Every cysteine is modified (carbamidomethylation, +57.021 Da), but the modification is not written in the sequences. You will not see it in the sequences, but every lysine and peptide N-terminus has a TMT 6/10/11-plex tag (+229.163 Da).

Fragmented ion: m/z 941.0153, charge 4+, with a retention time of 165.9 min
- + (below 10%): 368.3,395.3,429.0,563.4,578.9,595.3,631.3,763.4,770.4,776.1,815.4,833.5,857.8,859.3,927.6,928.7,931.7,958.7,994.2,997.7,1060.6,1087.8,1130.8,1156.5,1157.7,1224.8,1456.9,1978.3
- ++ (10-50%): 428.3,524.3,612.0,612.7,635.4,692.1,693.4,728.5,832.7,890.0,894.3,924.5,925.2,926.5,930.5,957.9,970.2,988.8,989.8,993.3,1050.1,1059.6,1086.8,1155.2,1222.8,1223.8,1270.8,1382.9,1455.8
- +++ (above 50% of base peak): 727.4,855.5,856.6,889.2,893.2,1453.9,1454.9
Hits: {"SAQDPSPDEILAPLIAEPPVVAVPGAAAPPGVTQTR": 0.90}
Mods: only the fixed ones | Intensity explained: 53% | Bond coverage: 15 of 35 | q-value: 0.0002
Labelled peaks: 893.2 is y19++, 855.5 is y8+, 1453.9 is b12+ or b28++, 727.4 is b12++, 889.2 is b15++, 856.6 is y8+ isotope, 993.3 is y21++, 692.1 is b11++, 1222.8 is y13+, 612.0 is y13++, 1223.8 is y13+ isotope, 957.9 is y20++, 832.7 is b14++, 1382.9 is b11+ or b26++, 428.3 is y8++, 635.4 is b10++, 815.4 is b6+, 1156.5 is b9+, 563.4 is y12++, 578.9 is b9++, 631.3 is b4+, 997.7 is y10+, 776.1 is b13++, 1157.7 is b9+ isotope

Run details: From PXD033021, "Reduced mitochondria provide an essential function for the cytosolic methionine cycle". The analysed material came from Paratrimastix pyriformis. Recorded for this sample: material: cells; tmt channels: differential centrifugation subcellular fractions (LOPIT). Proteolysis was carried out with trypsin. Fragmentation: CID; instrument: Orbitrap Fusion. Expect fragment mass errors of up to 0.5 m/z.